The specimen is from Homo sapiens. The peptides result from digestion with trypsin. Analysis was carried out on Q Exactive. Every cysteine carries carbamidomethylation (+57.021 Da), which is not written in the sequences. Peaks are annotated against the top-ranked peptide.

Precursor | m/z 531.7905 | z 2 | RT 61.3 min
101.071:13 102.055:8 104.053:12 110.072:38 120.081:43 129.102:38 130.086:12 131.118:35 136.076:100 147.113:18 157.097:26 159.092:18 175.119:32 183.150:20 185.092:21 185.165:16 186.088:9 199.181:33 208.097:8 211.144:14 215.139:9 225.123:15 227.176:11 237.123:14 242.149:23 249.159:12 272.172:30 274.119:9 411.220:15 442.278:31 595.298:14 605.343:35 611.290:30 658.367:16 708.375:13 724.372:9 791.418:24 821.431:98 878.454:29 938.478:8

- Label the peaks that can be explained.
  {"imm(Q)": 101.071, "imm(Y)": 136.076, "imm(W)": 159.092, "y1": 175.119, "b2-NH3": 225.123, "b2": 242.149, "y6(2+)": 411.220, "y4": 611.290, "y5": 724.372, "y6": 821.431}

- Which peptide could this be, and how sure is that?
  LQPIYWSR
Certainty: 0.98

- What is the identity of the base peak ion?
  m/z 136.076 corresponds to imm(Y), i.e. the immonium ion of tyrosine.

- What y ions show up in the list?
  y1, y4, y5 and y6.